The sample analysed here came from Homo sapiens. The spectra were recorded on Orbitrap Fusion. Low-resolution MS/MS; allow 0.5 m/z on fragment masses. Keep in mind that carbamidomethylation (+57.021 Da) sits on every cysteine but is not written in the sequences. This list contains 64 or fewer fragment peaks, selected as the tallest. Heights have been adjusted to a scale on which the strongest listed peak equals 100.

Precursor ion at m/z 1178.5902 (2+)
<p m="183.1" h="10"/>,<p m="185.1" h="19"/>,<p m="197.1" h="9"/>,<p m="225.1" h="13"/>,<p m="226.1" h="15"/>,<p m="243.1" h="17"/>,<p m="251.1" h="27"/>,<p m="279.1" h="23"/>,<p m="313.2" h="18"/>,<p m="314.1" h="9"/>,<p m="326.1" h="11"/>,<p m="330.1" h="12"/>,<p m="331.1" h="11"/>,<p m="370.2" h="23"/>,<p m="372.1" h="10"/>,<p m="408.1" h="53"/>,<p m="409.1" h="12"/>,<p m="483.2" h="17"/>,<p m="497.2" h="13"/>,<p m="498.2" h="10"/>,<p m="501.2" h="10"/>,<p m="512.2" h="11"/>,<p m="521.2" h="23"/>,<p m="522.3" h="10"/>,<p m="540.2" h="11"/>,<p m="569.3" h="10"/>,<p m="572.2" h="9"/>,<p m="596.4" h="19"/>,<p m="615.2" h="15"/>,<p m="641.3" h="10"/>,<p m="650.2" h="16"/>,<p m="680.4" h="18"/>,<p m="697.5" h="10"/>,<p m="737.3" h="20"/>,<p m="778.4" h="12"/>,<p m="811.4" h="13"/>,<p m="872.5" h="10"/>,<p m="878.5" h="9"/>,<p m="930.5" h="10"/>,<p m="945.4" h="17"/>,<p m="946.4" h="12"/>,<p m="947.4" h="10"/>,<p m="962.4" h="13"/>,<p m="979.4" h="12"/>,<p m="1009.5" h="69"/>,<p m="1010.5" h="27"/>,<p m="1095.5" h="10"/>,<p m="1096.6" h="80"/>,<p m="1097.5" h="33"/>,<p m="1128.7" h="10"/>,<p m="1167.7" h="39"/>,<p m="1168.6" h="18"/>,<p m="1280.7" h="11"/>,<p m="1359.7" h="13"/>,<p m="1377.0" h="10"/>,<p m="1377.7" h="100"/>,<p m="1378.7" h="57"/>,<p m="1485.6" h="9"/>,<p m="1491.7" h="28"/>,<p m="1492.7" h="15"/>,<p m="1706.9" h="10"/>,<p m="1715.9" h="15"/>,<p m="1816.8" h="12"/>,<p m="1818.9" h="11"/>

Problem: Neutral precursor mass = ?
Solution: Computed: 2355.166 Da. Method: (m/z − 1.00728) × 2.

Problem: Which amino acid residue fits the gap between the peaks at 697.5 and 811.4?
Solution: The distance between the peaks is 113.9, which fits the residue mass of asparagine (N), 114.0.

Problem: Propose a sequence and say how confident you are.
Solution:
- DYEIESQNPLASPTNTLLGSAK(+8.01), firm

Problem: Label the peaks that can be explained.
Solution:
1377.7: y(14)
1096.6: y(11)
1009.5: y(10)
1378.7: y(14) 13C
408.1: b(3)
1167.7: y(12)
1097.5: y(11) 13C
1491.7: y(15)
251.1: a(2)
1010.5: y(10) 13C
279.1: b(2)
370.2: y(4)
521.2: b(4)
737.3: b(6)
596.4: y(6)
680.4: y(7)-NH3 or y(14)-H2O++
313.2: y(3)
1168.6: y(12) 13C
483.2: y(5)
650.2: b(5)
226.1: y(2)
1492.7: y(15) 13C
962.4: b(8)-NH3
811.4: y(8)
409.1: b(3) 13C
979.4: b(8)
1280.7: y(13)
1818.9: y(18)-NH3
522.3: b(4) 13C
1706.9: y(17)
641.3: y(13)++
697.5: y(7)

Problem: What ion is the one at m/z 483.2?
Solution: Ion: y(5). m/z: 483.2. Corresponds to the last 5 residues (LGSAK), charge 1+.

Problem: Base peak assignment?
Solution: The peak at m/z 1377.7 is the ion y(14), which here means the last 14 residues (PLASPTNTLLGSAK), charge 1+.